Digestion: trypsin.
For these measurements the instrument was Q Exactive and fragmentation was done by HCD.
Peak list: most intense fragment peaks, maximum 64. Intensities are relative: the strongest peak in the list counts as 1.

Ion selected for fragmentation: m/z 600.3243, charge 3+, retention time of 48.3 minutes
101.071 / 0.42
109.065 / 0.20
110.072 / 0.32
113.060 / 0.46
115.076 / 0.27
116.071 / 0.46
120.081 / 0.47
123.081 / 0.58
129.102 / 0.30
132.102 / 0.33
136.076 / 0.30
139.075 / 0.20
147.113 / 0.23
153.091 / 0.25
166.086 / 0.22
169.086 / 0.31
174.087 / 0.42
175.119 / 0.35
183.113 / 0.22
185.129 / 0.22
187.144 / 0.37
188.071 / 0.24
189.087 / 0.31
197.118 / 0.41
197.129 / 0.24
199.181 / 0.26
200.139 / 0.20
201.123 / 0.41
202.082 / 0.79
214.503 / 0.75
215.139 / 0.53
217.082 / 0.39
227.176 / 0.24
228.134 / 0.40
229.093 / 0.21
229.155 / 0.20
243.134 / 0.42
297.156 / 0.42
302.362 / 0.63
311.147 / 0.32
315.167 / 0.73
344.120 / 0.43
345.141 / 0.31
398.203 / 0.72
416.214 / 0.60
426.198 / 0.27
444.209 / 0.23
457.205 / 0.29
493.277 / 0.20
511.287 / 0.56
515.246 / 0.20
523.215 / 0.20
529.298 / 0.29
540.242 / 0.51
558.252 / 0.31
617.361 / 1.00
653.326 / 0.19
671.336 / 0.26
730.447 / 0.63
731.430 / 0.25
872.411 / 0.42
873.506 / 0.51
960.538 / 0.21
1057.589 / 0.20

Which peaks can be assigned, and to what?
m/z 175.119: y1 +R
m/z 617.361: y5
m/z 730.447: y6 +I
m/z 873.506: y7 +E(+14.02)
m/z 960.538: y8 +S
m/z 1057.589: y9 +P
m/z 529.298: y9(2+)
m/z 217.082: b2 +SE
m/z 345.141: b3 +Q
m/z 444.209: b4 +V
m/z 515.246: b5 +A
m/z 426.198: b4-H2O
m/z 189.087: a2
m/z 416.214: a4
m/z 101.071: imm(Q)

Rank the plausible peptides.
SEQVALNPSE(+14.02)ISELIR
Estimated confidence: high, 90%

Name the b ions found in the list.
b2, b3, b4 and b5.

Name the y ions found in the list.
y1, y5, y6, y7, y8 and y9.